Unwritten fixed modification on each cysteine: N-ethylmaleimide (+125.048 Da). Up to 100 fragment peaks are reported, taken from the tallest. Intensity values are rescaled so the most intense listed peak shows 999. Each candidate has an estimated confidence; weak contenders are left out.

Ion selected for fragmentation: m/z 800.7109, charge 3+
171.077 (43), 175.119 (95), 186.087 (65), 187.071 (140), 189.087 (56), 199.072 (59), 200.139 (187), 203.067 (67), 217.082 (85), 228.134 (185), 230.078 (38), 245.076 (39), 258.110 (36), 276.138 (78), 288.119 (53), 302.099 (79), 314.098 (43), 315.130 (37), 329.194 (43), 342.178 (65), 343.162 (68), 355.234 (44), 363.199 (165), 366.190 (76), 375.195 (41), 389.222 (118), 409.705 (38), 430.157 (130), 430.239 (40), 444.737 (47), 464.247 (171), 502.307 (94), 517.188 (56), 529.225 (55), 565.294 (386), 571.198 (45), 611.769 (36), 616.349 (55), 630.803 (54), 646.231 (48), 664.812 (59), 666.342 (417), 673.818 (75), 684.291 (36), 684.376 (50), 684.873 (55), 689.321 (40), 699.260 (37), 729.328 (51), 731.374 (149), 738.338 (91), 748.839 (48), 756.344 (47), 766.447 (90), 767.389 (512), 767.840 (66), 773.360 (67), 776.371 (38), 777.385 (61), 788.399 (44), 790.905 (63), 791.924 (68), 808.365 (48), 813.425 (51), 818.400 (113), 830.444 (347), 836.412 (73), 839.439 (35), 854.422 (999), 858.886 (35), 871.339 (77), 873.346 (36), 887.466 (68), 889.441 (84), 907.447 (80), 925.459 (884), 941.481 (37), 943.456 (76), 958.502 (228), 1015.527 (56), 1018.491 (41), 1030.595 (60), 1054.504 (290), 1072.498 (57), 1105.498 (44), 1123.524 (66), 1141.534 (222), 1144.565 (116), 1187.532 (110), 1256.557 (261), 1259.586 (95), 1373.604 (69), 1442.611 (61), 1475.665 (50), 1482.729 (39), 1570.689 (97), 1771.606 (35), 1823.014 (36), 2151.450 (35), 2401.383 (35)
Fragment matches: 175.119 = y1 +R, 363.199 = y3 +TS, 464.247 = y4 +T, 565.294 = y5 +T, 666.342 = y6 +T, 767.389 = y7 +T, 854.422 = y8 +S, 925.459 = y9 +A, 1054.504 = y10 +E, 1141.534 = y11 +S, 1256.557 = y12 +D, 1570.689 = y16, 276.138 = b2 +M[+15.9949]K, 389.222 = b3 +L, 502.307 = b4 +L, 616.349 = b5 +N, 731.374 = b6 +D, 366.190 = b6^2, 830.444 = b7 +V, 887.466 = b8 +G, 958.502 = b9 +A, 1015.527 = b10 +G, 1144.565 = b11 +E, 1259.586 = b12 +D, 673.818 = b13^2 +S, 1475.665 = b14 +E, 738.338 = b14^2, 375.195 = y7-18^2, 836.412 = y8-18, 907.447 = y9-18, 1123.524 = y11-18, 766.447 = b7-64, 813.425 = b7-17, 941.481 = b9-17, 664.812 = b13-18^2, 729.328 = b14-18^2, 808.365 = b16-18^2, 858.886 = b17-18^2, 171.077 = internal-ST-18, 186.087 = internal-GAG, 187.071 = internal-GE, 189.087 = internal-ST, 199.072 = internal-SE-18, 200.139 = internal-LN-28, 203.067 = internal-DS, 217.082 = internal-SE, 228.134 = internal-LN, 230.078 = internal-ND, 245.076 = internal-ED, 258.110 = internal-AGE, 288.119 = internal-SEA, 302.099 = internal-GED, 315.130 = internal-GAGE, 343.162 = internal-LND
ID: M[+15.9949]KLLNDVGAGEDSEASTTTTTSR, probability 0.99
Chemical formula: C95H162N28O42S; Error: -0.6 ppm; Intensity explained: 76%; Bond coverage: 20 of 22; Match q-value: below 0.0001; Order not shown by the fragments: M1-K2, T21-S22

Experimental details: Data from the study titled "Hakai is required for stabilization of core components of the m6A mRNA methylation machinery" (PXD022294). This sample is of Drosophila melanogaster origin. Sample details: strain: S2R+; material: cells; genotype: control knockdown (lacZ dsRNA). The enzyme used for digestion was trypsin. The fragmentation method was HCD, and the measurements were made on Q Exactive Plus.